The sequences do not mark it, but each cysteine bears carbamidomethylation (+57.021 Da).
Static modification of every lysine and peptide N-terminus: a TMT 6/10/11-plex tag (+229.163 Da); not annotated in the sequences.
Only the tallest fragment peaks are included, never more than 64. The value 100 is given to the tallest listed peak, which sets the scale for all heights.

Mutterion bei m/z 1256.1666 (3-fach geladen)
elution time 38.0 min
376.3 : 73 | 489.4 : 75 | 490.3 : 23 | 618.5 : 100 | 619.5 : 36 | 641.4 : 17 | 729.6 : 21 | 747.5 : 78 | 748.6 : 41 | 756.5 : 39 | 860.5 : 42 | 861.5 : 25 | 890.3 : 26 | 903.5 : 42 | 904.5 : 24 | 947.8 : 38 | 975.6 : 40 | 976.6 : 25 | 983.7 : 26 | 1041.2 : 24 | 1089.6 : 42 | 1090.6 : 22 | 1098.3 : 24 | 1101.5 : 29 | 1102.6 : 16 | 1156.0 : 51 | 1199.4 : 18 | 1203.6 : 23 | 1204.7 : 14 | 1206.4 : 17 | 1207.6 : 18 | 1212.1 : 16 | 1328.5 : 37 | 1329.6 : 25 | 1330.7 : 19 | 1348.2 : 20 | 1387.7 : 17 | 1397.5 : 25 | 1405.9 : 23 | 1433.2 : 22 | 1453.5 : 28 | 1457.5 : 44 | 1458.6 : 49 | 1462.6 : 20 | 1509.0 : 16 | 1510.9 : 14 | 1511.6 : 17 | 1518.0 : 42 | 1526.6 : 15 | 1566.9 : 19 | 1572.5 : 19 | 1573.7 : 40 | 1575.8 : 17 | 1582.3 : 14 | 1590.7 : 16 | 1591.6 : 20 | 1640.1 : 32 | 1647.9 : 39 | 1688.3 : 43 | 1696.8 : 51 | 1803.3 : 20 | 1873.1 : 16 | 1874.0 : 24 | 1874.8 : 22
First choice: YTFDFS[Phospho]EEEDDDADDDDDDNNDLEELK (probable, 90%); else Y[Phospho]TFDFSEEEDDDADDDDDDNNDLEELK (unlikely, 10%)
The doubt is over which residue is modified.
Elemental formula: C148[13C]8H223N32[15N]2O72P; Monoisotopic mass: 3765.4780 Da; Intensity explained: 58%; Bond coverage: 17 of 26; From protein: DNA topoisomerase 2-beta (TOP2B, Q02880); Observed mass: 3765.478 Da; Residues whose order the peaks leave open: Y1-F3, S6-E7, D11-A13
Fragment ions (top candidate):
  376.3 y_1
  489.4 y_2
  490.3 y_2 13C
  618.5 y_3
  619.5 y_3 13C
  641.4 b_3
  747.5 y_4
  748.6 y_4 13C
  756.5 b_4
  860.5 y_5
  861.5 y_5 13C
  890.3 y_13²⁺
  903.5 b_5
  904.5 b_5 13C
  947.8 y_14²⁺
  975.6 y_6
  976.6 y_6 13C
  1089.6 y_7
  1090.6 y_7 13C
  1098.3 y_17²⁺
  1199.4 b_7
  1203.6 y_8
  1204.7 y_8 13C
  1328.5 b_8
  1329.6 b_8 13C
  1387.7 b_21-H2O²⁺
  1457.5 b_9
  1458.6 b_9 13C
  1510.9 b_23²⁺
  1572.5 b_10
  1590.7 b_25-H3PO4²⁺

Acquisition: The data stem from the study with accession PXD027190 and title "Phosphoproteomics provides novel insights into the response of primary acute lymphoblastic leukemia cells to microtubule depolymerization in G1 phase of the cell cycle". This sample is of Homo sapiens origin. Conditions of this sample: strain: ALL-5 primary acute lymphoblastic leukemia cells; material: cells (G1 phase, elutriated); health: acute lymphoblastic leukemia; medium: Iscove's Modified Dulbecco's Medium with supplements; extract: phosphopeptide enriched (TiO2 and Fe-NTA). Protease for the digest: trypsin. Instrument for these spectra: Orbitrap Fusion Lumos. Fragment masses are of low resolution, good to about 0.5 m/z.